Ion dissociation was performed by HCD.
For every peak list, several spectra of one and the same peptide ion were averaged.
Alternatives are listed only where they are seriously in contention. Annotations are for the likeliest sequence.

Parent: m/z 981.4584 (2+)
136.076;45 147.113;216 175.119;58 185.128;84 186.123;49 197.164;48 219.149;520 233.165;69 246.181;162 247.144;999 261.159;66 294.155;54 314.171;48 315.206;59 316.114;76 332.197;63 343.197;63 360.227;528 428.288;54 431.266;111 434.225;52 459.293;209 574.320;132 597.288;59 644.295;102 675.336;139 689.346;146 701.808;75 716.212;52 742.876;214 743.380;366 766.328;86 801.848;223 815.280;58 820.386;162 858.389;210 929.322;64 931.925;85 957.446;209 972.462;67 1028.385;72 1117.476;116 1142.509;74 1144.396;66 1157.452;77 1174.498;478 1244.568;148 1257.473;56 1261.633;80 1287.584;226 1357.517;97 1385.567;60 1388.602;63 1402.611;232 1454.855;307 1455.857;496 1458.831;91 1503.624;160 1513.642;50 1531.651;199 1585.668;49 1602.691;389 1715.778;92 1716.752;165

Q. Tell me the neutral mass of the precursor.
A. Evaluating 2 × (m/z − 1.00728) gives 1960.902 Da.

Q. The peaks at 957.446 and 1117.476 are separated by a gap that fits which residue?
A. Between the peaks lies a gap of 160.030, matching cysteine (C) with carbamidomethylation, for which the residue mass is 160.031.

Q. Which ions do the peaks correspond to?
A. y1 +K (147.113), y2 +V (246.181), y4 +VN (459.293), y5 +D (574.320), y6 +D (689.346), y7 +M (820.386), y8 +H (957.446), y9 +C[+57.0215] (1117.476), y10 +G (1174.498), y11 +L (1287.584), y11++ (644.295), y12 +D (1402.611), y12++ (701.808), y13 +E (1531.651), y13++ (766.328), y15 +IA (1715.778), y15++ (858.389), y16++ +F (931.925), b2 +VF (247.144), b3 +I (360.227), b4 +A (431.266), b6 +ED (675.336), b12 (1388.602), b13 +D (1503.624), b14 +V (1602.691), b14++ (801.848), y3-NH3 (343.197), y13-H2O (1513.642), y14-NH3 (1585.668), a2 (219.149), parent-H2O++ (972.462), int(IA) (185.128), int(FI-CO) (233.165), int(FI) (261.159), int(IAE) (314.171), int(AED) (316.114), int(FIA) (332.197)

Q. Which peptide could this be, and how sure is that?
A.
1. VFIAEDLGC[+57.0215]HMDDVNVK, probability 99%

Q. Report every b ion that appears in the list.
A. b2, b3, b4, b6, b12, b13 and b14.

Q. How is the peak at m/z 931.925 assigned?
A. Peak at m/z 931.925, assigned y16++: the last 16 residues (FIAEDLGCHMDDVNVK), charge 2+.

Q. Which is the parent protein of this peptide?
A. 2-C-methyl-D-erythritol 2,4-cyclodiphosphate synthase (ispF, P62617), residues 114 to 130.

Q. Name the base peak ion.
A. The peak at m/z 247.144 is b2: the first 2 residues (VF), charge 1+.